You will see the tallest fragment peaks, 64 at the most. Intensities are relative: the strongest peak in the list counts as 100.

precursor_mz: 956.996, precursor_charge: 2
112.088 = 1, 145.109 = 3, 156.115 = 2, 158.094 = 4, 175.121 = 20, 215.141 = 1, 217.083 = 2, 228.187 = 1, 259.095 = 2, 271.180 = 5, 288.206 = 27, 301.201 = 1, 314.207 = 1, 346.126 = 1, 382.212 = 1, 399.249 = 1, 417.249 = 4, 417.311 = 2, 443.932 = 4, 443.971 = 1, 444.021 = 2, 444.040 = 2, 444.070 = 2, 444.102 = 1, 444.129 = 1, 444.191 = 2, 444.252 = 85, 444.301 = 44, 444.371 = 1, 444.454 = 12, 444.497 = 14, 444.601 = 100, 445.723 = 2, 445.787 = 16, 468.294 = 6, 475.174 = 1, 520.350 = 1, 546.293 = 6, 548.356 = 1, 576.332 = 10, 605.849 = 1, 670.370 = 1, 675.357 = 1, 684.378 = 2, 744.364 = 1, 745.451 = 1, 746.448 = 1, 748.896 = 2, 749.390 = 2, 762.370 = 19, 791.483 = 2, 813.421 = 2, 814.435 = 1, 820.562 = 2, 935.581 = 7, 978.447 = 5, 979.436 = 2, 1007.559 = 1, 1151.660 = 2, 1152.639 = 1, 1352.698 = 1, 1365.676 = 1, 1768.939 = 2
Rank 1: [iTRAQ4plex]-K[iTRAQ4plex]MK[iTRAQ4plex]DTDSEEEIR
Estimated confidence: 99%
Mods: an iTRAQ 4-plex tag on the N-terminus, an iTRAQ 4-plex tag on K1 and an iTRAQ 4-plex tag on K3
Formula: C71[13C]9H137N20[15N]3O28S
Monoisotopic mass: 1911.9937 Da
Backbone bonds with an ion: 9 of 11
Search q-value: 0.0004
Source protein: Calmodulin-1 (CALM1, P0DP23)
Species: Homo sapiens
Observed mass: 1911.977 Da
Residues whose order the peaks leave open: T5-D6, S7-E8
Annotated peaks:
112.088 = 1 <R-NH3 immonium>, 145.109 = 3 <whole tag>, 156.115 = 2 <unknown>, 158.094 = 4 <y1-NH3>, 175.121 = 20 <y1>, 215.141 = 1 <unknown>, 217.083 = 2 <unknown>, 228.187 = 1 <unknown>, 259.095 = 2 <unknown>, 271.180 = 5 <y2-NH3>, 288.206 = 27 <y2>, 301.201 = 1 <unknown>, 314.207 = 1 <unknown>, 346.126 = 1 <internal-SEE>, 382.212 = 1 <unknown>, 399.249 = 1 <unknown>, 417.249 = 4 <y3>, 417.311 = 2 <b1>, 443.932 = 4 <unknown>, 443.971 = 1 <unknown>, 444.021 = 2 <unknown>, 444.040 = 2 <unknown>, 444.070 = 2 <unknown>, 444.102 = 1 <unknown>, 444.129 = 1 <unknown>, 444.191 = 2 <unknown>, 444.252 = 85 <unknown>, 444.301 = 44 <unknown>, 444.371 = 1 <unknown>, 444.454 = 12 <unknown>, 444.497 = 14 <unknown>, 444.601 = 100 <unknown>, 445.723 = 2 <unknown>, 445.787 = 16 <unknown>, 468.294 = 6 <unknown>, 475.174 = 1 <internal-SEEE>, 520.350 = 1 <unknown>, 546.293 = 6 <y4>, 548.356 = 1 <b2>, 576.332 = 10 <b6^2>, 605.849 = 1 <unknown>, 670.370 = 1 <unknown>, 675.357 = 1 <unknown>, 684.378 = 2 <b8^2>, 744.364 = 1 <y6-H2O>, 745.451 = 1 <unknown>, 746.448 = 1 <unknown>, 748.896 = 2 <b9^2>, 749.390 = 2 <b9^2 isotope>, 762.370 = 19 <y6>, 791.483 = 2 <unknown>, 813.421 = 2 <b10^2>, 814.435 = 1 <unknown>, 820.562 = 2 <b3>, 935.581 = 7 <b4>, 978.447 = 5 <y8>, 979.436 = 2 <y8 isotope>, 1007.559 = 1 <unknown>, 1151.660 = 2 <b6>, 1152.639 = 1 <unknown>, 1352.698 = 1 <unknown>, 1365.676 = 1 <y10>, 1768.939 = 2 <unknown>

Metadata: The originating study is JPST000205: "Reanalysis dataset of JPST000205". Material from Homo sapiens was analysed. Quantitative proteomics comparing a metastatic clone of the colorectal cancer cell line HCT116 with its non-metastatic parent clone. Samples were iTRAQ 4-plex labelled (metastatic: 116/117. Cleaved with trypsin. The instrument in this experiment was LTQ Orbitrap Velos.